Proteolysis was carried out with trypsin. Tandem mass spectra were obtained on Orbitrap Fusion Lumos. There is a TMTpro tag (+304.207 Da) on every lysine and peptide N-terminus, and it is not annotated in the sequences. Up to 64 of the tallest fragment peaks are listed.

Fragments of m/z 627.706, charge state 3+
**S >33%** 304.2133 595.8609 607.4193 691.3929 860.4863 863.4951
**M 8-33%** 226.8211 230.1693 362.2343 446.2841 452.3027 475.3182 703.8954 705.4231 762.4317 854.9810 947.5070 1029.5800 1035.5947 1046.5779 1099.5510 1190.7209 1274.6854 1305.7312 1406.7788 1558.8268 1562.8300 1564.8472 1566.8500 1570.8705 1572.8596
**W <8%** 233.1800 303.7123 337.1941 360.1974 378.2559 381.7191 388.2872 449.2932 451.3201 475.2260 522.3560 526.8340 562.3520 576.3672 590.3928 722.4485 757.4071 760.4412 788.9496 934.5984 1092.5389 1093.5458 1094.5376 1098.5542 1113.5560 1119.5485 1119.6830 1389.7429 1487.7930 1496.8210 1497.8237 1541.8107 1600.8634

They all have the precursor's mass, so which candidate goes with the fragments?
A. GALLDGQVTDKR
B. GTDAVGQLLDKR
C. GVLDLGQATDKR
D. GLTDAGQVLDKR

D

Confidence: secure
Fragment ions:
* 304.2133 = y2²⁺
* 362.2343 = b1
* 475.3182 = b2
* 576.3672 = b3
* 590.3928 = y2-NH3
* 595.8609 = y8²⁺
* 607.4193 = y2
* 691.3929 = b4
* 703.8954 = y10²⁺
* 705.4231 = y3-NH3
* 722.4485 = y3
* 760.4412 = y11²⁺
* 762.4317 = b5
* 934.5984 = y5
* 947.5070 = b7
* 1046.5779 = b8
* 1119.6830 = y7
* 1190.7209 = y8
* 1274.6854 = b10
* 1305.7312 = y9
* 1406.7788 = y10